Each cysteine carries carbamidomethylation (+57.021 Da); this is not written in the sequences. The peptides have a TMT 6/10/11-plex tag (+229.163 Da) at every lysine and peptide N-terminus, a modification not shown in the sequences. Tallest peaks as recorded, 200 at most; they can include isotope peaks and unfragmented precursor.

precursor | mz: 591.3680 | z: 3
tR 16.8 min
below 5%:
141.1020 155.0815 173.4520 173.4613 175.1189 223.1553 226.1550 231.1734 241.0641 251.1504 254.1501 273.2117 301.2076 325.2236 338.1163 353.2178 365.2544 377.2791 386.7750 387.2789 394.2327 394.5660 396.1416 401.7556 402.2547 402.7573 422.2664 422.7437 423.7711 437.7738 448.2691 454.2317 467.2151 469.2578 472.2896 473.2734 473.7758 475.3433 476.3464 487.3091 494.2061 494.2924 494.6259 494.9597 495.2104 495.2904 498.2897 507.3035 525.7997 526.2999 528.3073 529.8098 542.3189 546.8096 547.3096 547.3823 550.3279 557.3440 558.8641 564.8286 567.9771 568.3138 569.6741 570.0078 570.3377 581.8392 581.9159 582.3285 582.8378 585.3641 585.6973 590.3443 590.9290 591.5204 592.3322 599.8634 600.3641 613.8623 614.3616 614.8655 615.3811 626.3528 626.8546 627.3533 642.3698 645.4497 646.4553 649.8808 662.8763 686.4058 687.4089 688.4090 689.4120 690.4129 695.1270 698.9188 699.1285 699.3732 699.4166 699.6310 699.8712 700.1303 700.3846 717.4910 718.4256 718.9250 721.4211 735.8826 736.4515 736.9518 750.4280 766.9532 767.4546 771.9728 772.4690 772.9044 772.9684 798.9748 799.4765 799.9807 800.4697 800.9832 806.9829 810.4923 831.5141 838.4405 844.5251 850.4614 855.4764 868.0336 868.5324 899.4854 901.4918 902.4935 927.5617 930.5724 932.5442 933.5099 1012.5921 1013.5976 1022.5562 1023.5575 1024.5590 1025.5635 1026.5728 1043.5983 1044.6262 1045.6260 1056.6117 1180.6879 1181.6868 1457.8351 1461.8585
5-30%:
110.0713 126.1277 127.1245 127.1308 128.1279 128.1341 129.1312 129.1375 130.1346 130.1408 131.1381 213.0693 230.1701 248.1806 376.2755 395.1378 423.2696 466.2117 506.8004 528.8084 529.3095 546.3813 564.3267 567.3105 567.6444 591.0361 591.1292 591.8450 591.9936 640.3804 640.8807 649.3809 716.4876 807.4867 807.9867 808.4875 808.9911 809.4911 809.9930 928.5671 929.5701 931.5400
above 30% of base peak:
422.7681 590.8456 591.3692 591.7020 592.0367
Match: AAKDPDAVAVK (confidence 0.99)
Modifications: only the fixed ones; Theoretical neutral mass: 1771.0812 Da; Share of listed intensity explained: 59%; Cleavages seen: 9 of 10; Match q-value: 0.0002; Source protein: Protein FAM24A (FAM24A, A6NFZ4); Species: Homo sapiens; Neutral mass: 1771.082 Da
Annotated peaks: y1 (376.2755) | y2 (475.3433) | y3 (546.3813) | y4 (645.4497) | y5 (716.4876) | y6 (831.5141) | y7 (928.5671) | y8 (1043.5983) | y10++ (736.4515) | b1 (301.2076) | b3++ (365.2544) | b4 (844.5251) | b4++ (422.7681) | b6 (1056.6117) | b6++ (528.8084) | b7++ (564.3267) | b8++ (613.8623) | b9++ (649.3809) | b10++ (698.9188) | b9-H2O++ (640.3804) | a1 (273.2117) | precursor-H2O+++ (585.3641) | precursor+++ (591.3692) | int. PDAVA (454.2317) | cleaved tag (230.1701) | tag reporter (126.1277) | tag reporter (127.1245) | tag reporter (127.1308) | tag reporter (128.1279) | tag reporter (128.1341) | tag reporter (129.1312) | tag reporter (129.1375) | tag reporter (130.1346) | tag reporter (130.1408) | tag reporter (131.1381) | cleaved tag isotope (231.1734) | y1 isotope (377.2791) | b4++ isotope (423.2696) | b4++ 2nd isotope (423.7711) | y2 isotope (476.3464) | b6++ isotope (529.3095) | b6++ 2nd isotope (529.8098) | y3 isotope (547.3823) | b7++ isotope (564.8286) | precursor-H2O+++ isotope (585.6973) | precursor+++ isotope (591.7020) | precursor+++ 2nd isotope (592.0367) | b8++ isotope (614.3616) | b8++ 2nd isotope (614.8655) | b9-H2O++ isotope (640.8807) | y4 isotope (646.4553) | b9++ isotope (649.8808) | b10++ isotope (699.4166) | y5 isotope (717.4910) | y10++ isotope (736.9518) | y7 isotope (929.5701) | y7 2nd isotope (930.5724)

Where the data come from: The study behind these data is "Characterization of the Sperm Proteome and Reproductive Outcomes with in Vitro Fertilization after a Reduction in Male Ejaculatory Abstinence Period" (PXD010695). Material from Homo sapiens was analysed. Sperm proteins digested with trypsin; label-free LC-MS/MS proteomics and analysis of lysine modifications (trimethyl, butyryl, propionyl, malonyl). Recorded for this sample: material: sperm from semen; clinical group: normal. Enzyme used for proteolysis: trypsin. How were the spectra acquired? On Orbitrap Fusion, using HCD.